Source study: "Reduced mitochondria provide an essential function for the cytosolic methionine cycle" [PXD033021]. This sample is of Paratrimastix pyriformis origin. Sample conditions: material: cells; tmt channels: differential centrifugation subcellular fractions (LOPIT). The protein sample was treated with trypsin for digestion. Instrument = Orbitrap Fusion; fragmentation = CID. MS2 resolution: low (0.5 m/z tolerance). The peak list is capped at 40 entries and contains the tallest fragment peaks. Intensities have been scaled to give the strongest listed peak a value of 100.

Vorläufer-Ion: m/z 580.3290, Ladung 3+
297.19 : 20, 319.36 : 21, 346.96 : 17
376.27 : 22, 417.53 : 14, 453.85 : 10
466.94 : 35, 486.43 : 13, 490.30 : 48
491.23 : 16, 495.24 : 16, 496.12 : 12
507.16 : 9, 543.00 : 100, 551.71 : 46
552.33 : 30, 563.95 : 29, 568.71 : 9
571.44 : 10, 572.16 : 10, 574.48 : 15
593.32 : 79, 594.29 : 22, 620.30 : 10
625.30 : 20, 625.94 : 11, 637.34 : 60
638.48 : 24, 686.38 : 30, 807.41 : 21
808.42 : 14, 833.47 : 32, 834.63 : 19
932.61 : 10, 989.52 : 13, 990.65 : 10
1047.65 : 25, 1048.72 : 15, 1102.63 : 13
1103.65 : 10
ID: [+229.1629]-IDDLFVDVPAHLR, confident
Calculated monoisotopic mass: 1737.9617 Da
Explained intensity: 35%
Bonds covered: 5 of 12
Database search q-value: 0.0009
Neutral mass: 1737.965 Da
Termini: one end was not made by the enzyme
Residues whose order the peaks leave open: I1-L4, P9-R13
Assignments: 346.96 y(6)++, 453.85 y(8)++, 466.94 b(6)++, 593.32 y(5), 594.29 y(5) isotope, 686.38 b(4), 807.41 y(7), 808.42 y(7) isotope, 833.47 b(5), 834.63 b(5) isotope, 932.61 b(6), 1047.65 b(7), 1048.72 b(7) isotope